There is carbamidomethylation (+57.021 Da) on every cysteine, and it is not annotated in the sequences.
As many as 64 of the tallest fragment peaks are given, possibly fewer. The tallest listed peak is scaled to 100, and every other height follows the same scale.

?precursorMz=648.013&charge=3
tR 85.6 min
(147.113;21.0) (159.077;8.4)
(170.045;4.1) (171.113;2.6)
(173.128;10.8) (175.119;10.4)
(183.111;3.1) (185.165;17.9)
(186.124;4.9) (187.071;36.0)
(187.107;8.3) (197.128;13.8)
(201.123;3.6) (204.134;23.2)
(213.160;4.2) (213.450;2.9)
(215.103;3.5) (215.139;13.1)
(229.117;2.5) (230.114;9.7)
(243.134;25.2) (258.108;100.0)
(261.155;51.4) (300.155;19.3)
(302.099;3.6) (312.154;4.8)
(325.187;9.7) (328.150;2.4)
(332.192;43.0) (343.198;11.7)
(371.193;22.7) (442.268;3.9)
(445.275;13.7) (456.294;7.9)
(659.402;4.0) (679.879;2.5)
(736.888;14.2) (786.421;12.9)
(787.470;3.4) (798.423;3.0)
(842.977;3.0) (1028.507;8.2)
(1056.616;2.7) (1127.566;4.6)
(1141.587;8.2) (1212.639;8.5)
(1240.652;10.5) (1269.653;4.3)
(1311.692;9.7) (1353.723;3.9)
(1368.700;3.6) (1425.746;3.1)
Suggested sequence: AGELVDDAVERGATLLAGGK (99%)
Modified residues: none; Calculated mass: 1941.0167 Da; Intensity explained: 79%; Cleavages seen: 10 of 19; Observed mass: 1941.017 Da; Order taken from the database: A1-E3, D6-R11, G12-A13, T14-L15
Annotation:
y1+	147.113
y2+	204.134
y3+	261.155
y4+	332.192
y5+	445.275
y7+	659.402
y9+	787.470
y15++	736.888
y16++	786.421
b3+	258.108
b4+	371.193
y2-H2O+	186.124
y2-NH3+	187.107
a3+	230.114
a4+	343.198
internal GE-CO	159.077
internal AV	171.113
internal LV-CO	185.165
internal GE	187.071
internal TL-H2O	197.128
internal VE-CO	201.123
internal LV	213.160
internal VD	215.103
internal TL	215.139
internal VE	229.117
internal EL	243.134
internal GEL	300.155
internal DDA	302.099

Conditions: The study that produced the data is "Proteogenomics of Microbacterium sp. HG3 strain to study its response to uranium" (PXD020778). The sample was obtained from Microbacterium sp. The digest was prepared with trypsin. Acquired on Q Exactive HF.